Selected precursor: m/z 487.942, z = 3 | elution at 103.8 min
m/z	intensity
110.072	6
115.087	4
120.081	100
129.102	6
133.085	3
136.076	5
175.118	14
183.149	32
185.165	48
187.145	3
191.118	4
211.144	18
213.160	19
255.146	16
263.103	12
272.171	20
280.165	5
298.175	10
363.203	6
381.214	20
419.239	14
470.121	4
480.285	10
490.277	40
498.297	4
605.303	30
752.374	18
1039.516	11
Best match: LVPLSTVFDAFPR
Chance of being right: 99%
Could also be: none
Elemental formula: C70H108N16O18
Calculated mass: 1460.8028 Da
Explained intensity: 84%
Bond coverage: 8 of 12
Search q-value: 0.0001
Precursor neutral mass: 1460.804 Da
Order not fixed by the main ion series: L1-V2, P3-L4, S5-V7
Explained peaks:
  175.118 y1
  272.171 y2
  419.239 y3
  490.277 y4
  605.303 y5
  752.374 y6
  1039.516 y9
  213.160 b2
  255.146 y2-17
  185.165 a2
  183.149 int. PL-28
  211.144 int. PL
  263.103 int. FD
  280.165 int. PLS-18
  298.175 int. PLS
  120.081 imm(F)

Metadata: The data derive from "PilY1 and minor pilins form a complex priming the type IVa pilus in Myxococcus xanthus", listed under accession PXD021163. Taxon: Myxococcus xanthus DK 1622. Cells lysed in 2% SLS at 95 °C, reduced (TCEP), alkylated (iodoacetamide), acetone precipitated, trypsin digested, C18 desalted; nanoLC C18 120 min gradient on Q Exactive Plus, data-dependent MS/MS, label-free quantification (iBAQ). The sample: strain: DK1622 derivative. The proteins had been digested by trypsin.